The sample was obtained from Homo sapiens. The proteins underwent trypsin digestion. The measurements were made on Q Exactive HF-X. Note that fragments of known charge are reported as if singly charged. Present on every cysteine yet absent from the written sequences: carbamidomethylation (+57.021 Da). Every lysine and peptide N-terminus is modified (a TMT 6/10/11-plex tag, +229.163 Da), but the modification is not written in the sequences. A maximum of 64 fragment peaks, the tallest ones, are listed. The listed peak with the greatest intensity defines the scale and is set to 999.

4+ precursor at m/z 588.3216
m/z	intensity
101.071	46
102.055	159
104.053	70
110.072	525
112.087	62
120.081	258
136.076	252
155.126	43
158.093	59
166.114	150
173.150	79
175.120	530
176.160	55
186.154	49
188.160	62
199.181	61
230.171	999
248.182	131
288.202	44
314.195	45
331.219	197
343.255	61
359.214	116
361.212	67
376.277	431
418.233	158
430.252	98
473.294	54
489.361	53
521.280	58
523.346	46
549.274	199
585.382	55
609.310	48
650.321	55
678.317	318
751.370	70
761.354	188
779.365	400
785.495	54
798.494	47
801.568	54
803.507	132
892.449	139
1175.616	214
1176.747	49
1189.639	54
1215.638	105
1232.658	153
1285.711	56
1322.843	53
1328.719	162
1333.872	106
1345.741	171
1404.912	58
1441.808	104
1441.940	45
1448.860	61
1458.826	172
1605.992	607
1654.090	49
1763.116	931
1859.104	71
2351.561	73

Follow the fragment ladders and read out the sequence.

In neutral form, the 4+ precursor at m/z 588.3216 has a mass of 2349.257 Da.

Beginning at water plus a proton (19.018), read the y ions from the C-terminus:
y1 175.120: +156.102 = R
y2 331.219: +156.099 = R
y4 803.507: +472.288 = perhaps D + K(+229.16) (order unknown)
y ion 1232.658: +429.151 = a gap of unknown composition
y ion 1345.741: +113.083 = L/I
y ion 1458.826: +113.085 = L/I
From the last y ion to the intact peptide (MH+): 891.44 = a gap of unknown composition

With a proton (1.007) as the starting point, the b ladder from the N-terminus reads:
b1 361.212: +360.205 = M with the terminal +229.16
b2 418.233: +57.021 = G
b3 549.274: +131.041 = M
b4 678.317: +129.043 = E
b5 779.365: +101.048 = T
b6 892.449: +113.084 = L/I

Reading, N- to C-terminus: MGMETLLL[429.151 Da][472.288 Da]RR (unresolved stretches are given as masses). Each L may be isoleucine.

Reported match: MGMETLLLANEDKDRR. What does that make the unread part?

ANED accounts for the 429.151 gap (calc. 429.150).
K(+229.16)D accounts for the 472.288 gap (calc. 472.285).
Calculated mass 2349.255 Da; observed 2349.257 Da.

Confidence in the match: confident
Annotated peaks:
175.120,y1
331.219,y2
166.114,y2++
803.507,y4
1232.658,y8
1345.741,y9
1458.826,y10
361.212,b1
418.233,b2
549.274,b3
678.317,b4
779.365,b5
892.449,b6
158.093,y1-NH3
314.195,y2-NH3
785.495,y4-H2O
1215.638,y8-NH3
1328.719,y9-NH3
1441.808,y10-NH3
761.354,b5-H2O
521.280,a3
650.321,a4
751.370,a5
102.055,immonium E
104.053,immonium M
112.087,immonium R-NH3
230.171,cleaved tag